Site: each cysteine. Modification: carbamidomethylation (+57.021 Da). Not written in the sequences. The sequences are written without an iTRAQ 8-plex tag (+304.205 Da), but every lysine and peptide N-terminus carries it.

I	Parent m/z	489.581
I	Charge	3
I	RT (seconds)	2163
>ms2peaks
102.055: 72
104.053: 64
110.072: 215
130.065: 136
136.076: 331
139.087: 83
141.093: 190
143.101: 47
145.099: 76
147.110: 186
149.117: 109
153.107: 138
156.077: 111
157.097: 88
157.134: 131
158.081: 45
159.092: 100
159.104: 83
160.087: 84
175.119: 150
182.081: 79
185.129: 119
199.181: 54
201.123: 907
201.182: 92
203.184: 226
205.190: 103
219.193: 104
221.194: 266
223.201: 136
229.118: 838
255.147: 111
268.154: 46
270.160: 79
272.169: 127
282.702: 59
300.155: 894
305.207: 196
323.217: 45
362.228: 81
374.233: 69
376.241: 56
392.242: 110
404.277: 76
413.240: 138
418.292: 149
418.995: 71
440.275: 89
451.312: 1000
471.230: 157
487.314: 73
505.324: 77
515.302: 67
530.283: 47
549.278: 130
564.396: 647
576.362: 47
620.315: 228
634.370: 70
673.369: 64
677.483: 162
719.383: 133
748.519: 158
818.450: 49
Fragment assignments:
104.053	immonium M
110.072	immonium H
175.119	y1
418.292	b1
487.314	b2-H2O
505.324	b2
530.283	y4
576.362	b3
Match: ISAMDDFHAR
Chance of being right: 50%
Precursor neutral mass: 1465.721 Da

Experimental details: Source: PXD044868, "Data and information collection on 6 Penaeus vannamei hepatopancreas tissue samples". The sample was prepared from Penaeus vannamei. Sample details: material: hepatopancreas; treatment: white spot syndrome virus infection; time: 12 h post infection. Cleavage enzyme: trypsin. The peptides were measured on Q Exactive HF.